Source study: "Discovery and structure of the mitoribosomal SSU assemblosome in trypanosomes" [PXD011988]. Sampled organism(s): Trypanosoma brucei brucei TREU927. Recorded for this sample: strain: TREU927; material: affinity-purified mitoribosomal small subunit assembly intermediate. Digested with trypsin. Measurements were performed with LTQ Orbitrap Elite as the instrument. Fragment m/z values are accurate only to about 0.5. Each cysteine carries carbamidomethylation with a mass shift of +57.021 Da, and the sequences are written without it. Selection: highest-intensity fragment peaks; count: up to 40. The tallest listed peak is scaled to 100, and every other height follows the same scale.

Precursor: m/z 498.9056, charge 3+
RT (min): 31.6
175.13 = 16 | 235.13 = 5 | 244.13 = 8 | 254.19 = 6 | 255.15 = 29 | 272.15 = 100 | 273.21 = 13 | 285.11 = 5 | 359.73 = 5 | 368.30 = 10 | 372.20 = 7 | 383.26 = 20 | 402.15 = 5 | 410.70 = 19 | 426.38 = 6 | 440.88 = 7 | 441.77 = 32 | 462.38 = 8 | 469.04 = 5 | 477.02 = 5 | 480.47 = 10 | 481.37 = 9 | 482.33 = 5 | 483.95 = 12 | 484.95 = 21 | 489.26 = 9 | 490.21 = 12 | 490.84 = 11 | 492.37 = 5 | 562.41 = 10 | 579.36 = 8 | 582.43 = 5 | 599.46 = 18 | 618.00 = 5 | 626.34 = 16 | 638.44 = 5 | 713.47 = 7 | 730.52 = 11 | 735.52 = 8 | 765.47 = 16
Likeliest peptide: KGDDYWMNLQPK
ID confidence: 99%
Mods: none | Precursor mass error: -1.6 ppm | From protein: 30S Ribosomal protein S17, putative (Tb09.211.2580, Q38DP8) | Location: 284-295
Interpreted peaks: b6 2+ (383.26); y5 (599.46); b6 (765.47); b10 2+ (626.34); y6 (730.52); b9 2+ or b5-NH3 (562.41); b5 (579.36); y2 (244.13); y3 (372.20); y6-NH3 (713.47); y5-NH3 (582.43)